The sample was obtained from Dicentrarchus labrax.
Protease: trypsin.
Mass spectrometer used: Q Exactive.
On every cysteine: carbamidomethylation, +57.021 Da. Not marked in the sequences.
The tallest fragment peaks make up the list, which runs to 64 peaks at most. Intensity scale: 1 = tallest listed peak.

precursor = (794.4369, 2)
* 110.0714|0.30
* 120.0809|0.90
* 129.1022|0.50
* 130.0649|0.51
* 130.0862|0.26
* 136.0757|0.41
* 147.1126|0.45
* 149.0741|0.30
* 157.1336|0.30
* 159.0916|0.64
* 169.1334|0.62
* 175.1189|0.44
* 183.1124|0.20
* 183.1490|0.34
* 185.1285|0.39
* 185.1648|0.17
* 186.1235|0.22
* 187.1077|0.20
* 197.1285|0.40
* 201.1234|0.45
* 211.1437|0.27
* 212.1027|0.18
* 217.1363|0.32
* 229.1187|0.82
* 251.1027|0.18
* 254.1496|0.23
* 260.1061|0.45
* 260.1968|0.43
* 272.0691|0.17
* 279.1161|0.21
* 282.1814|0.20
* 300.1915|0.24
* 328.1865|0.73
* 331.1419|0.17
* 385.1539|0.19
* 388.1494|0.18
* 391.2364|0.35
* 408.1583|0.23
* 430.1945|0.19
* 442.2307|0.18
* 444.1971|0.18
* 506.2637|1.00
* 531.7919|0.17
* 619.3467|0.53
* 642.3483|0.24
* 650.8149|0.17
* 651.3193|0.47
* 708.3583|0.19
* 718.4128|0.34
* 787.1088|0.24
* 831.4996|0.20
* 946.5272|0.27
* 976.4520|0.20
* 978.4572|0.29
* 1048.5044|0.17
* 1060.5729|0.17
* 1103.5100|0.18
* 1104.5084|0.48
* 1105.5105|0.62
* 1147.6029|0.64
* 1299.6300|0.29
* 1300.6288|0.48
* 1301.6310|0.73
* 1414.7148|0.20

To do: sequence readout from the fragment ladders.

Precursor m/z 794.4369, charge 2+, neutral mass 1586.859 Da.

y series, C-terminal residue first, counted from water plus a proton (19.018):
y1 147.1126: +128.0948 = K
y2 260.1968: +113.0842 = L/I
y3 391.2364: +131.0396 = M
y4 506.2637: +115.0273 = a gap consistent with D
y5 619.3467: +113.0830 = L/I
y6 718.4128: +99.0661 = V
y7 831.4996: +113.0868 = L/I
y8 946.5272: +115.0276 = D
y9 1060.5729: +114.0457 = N
y10 1147.6029: +87.0300 = S
Gap between the last y ion and the whole peptide (MH+): 440.26 = an unassigned stretch

b ladder (N-terminus first), start = proton (1.007):
b2 229.1187: +228.1114 = perhaps D + L/I, or E + V, or M + P (order unknown)
b3 328.1865: +99.0678 = V
b 642.3483: +314.1618 = perhaps K + W (order unknown)

b 328.1865 plus y 1147.6029 differs from the neutral mass plus two protons by 113.08 = L/I

Result: (228.1114 Da)VLSNDLVL(115.0273 Da)MLK, incomplete where a mass is shown. L is written for L/I.

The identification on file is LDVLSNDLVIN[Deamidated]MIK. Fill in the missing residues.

LD weighs 228.111, for the gap of 228.1114.
N[Deamidated] weighs 115.027, for the gap of 115.0273.
The whole peptide comes to 1586.859 Da, against 1586.859 measured.

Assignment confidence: 0.99
Ions assigned: y1 at 147.1126, y2 at 260.1968, y3 at 391.2364, y4 at 506.2637, y5 at 619.3467, y6 at 718.4128, y7 at 831.4996, y8 at 946.5272, y9 at 1060.5729, y10 at 1147.6029, b2 at 229.1187, b3 at 328.1865, b6 at 642.3483, y1-H2O at 129.1022, y1-NH3 at 130.0862, a2 at 201.1234, a3 at 300.1915, internal LSND at 430.1945, internal NDLV at 442.2307